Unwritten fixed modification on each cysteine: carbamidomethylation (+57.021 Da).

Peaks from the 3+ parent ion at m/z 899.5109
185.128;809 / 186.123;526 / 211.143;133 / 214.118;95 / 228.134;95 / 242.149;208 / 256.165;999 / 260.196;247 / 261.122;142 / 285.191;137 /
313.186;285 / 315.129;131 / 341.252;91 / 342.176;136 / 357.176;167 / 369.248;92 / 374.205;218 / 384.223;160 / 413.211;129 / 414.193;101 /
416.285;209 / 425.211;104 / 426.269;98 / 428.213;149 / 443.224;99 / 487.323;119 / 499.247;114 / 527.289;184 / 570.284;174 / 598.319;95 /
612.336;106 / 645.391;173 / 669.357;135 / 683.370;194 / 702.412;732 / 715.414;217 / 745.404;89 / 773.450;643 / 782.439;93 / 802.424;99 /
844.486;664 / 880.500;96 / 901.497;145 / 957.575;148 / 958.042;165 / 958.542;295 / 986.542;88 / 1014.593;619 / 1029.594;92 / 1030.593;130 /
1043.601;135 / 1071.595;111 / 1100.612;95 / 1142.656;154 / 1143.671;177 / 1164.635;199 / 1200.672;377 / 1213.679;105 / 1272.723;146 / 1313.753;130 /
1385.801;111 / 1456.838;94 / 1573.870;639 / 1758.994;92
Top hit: ALALGADAVGVGKPYLWGLAAGGTAGVIK
Reliability: 0.99
Lower-ranked matches: none in contention
Formula: C125H202N32O34
Calculated mass: 2695.5061 Da
Precursor error: +1.8 ppm
Matched intensity: 73%
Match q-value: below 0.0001
Protein match: FMN hydroxy acid dehydrogenase domain-containing protein (PTTT1_LOCUS47036, A0A8J9SF58)
Location: 296-324
Protein's organism: Phaeodactylum tricornutum
Precursor neutral mass: 2695.511 Da
Stretches of unproven order: A1-L2, G10-V11, G12-K13, P14-Y15, G23-T24, G26-V27, I28-K29
Fragment matches:
b3: 256.17
b2: 185.13
y8: 702.41
y10: 844.49
y9: 773.45
y16: 1573.87
y12: 1014.59
internal GK: 186.12
y13: 1200.67
y20++ iso1: 958.54
internal ALGA: 313.19
y2: 260.20
internal PYL: 374.21
y4: 416.29
internal ALG: 242.15
y25++: 1164.64
b8: 683.37
y7: 645.39
internal LGAD: 357.18
y20++: 958.04
y11: 957.58
internal PY: 261.12
internal VGK: 285.19
internal GADA: 315.13
y14: 1313.75
y5: 487.32
b7: 612.34
b5: 426.27
internal GVG: 214.12
y23++: 1100.61
internal AVG: 228.13
b9: 782.44
b4: 369.25
y18: 1758.99
y3-H2O: 341.25

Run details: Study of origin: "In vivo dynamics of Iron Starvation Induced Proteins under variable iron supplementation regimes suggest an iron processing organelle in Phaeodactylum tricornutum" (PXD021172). The sample originates from Phaeodactylum tricornutum. Protease used: trypsin. MS instrument: Q Exactive Plus.